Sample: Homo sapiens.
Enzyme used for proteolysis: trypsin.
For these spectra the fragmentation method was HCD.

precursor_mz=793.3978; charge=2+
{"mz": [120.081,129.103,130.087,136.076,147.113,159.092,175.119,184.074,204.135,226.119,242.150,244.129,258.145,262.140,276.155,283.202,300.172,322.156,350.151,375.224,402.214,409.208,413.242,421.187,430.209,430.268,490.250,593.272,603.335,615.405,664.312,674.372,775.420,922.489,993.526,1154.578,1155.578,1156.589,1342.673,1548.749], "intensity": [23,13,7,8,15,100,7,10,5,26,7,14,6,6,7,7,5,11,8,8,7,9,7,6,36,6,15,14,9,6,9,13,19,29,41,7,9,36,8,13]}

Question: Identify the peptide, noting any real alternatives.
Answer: [Carbamyl]-SIWYAFTALDVEK [99%]

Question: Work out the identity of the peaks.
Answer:
* 159.09 = immonium W
* 993.53 = y(9)
* 1156.59 = y(10)
* 430.21 = b(3)
* 922.49 = y(8)
* 226.12 = b(2)-H2O
* 120.08 = immonium F
* 775.42 = y(7)
* 147.11 = y(1)
* 490.25 = y(4)
* 593.27 = b(4)
* 244.13 = b(2)
* 129.10 = y(1)-H2O
* 674.37 = y(6)
* 322.16 = internal WY-CO
* 664.31 = b(5)
* 603.34 = y(5)
* 375.22 = y(3)
* 136.08 = immonium Y
* 1342.67 = y(11)
* 350.15 = internal WY
* 402.21 = a(3)
* 130.09 = y(1)-NH3
* 276.16 = y(2)
* 258.15 = y(2)-H2O
* 421.19 = internal WYA
* 300.17 = internal IW

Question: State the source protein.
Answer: Differentially expressed in FDCP 6 homolog (DEF6, Q9H4E7), residues 10 to 22.